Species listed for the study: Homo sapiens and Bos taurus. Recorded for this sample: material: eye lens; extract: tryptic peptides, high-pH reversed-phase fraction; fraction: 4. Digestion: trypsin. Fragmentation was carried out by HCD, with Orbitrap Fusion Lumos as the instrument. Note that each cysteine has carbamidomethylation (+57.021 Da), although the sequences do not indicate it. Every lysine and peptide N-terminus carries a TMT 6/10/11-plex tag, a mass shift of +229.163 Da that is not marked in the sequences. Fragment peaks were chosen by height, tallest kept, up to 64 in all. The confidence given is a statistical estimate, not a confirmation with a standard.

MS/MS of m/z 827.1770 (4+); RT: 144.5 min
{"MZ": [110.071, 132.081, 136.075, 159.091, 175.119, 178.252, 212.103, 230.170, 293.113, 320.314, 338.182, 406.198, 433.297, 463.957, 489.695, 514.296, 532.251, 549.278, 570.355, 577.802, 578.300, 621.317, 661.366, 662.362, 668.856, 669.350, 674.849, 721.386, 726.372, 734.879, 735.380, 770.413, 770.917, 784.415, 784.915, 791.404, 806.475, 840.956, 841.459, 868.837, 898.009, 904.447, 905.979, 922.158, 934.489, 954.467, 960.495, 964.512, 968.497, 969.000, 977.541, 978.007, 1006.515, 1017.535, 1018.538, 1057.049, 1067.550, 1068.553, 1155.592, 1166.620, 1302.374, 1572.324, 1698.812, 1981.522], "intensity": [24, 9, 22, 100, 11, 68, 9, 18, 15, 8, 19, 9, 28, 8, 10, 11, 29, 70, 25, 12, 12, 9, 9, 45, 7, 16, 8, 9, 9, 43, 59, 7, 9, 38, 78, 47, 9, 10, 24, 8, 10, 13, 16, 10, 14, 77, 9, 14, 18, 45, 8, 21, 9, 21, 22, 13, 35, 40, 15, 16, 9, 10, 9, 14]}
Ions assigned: {"imm. H": 110.071, "imm. Y": 136.075, "imm. W": 159.091, "y1": 175.119, "int(PN)": 212.103, "whole tag": 230.170, "int(YE)": 293.113, "y2": 338.182, "int(LYE)": 406.198, "b2": 514.296, "y4-NH3": 532.251, "y4": 549.278, "b7(2+)": 577.802, "b7(2+) 13C": 578.300, "b8(2+)": 621.317, "b3": 661.366, "y5": 662.362, "b9-H2O(2+)": 668.856, "b9-NH3(2+)": 669.350, "b10-NH3(2+)": 726.372, "b10(2+)": 734.879, "b10(2+) 13C": 735.380, "b11(2+)": 784.415, "y6": 791.404, "b12(2+)": 840.956, "b5": 904.447, "y7": 954.467, "b15-H2O(2+)": 968.497, "b6": 1017.535, "b6 13C": 1018.538, "y8": 1067.550, "y8 13C": 1068.553, "y9": 1166.620}
Putative peptide: FHFNEIHSLNVLEGSWVLYELPNYR (99%)
Modified residues: only the fixed ones
Formula: C153[13C]4H226N37[15N]O41
Monoisotopic mass: 3304.6872 Da
Explained intensity: 63%
Cleavages seen: 17 of 24
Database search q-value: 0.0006
Protein: Gamma-crystallin D (CRYGD, P08209)
Protein's organism: Bos taurus
Neutral mass: 3304.679 Da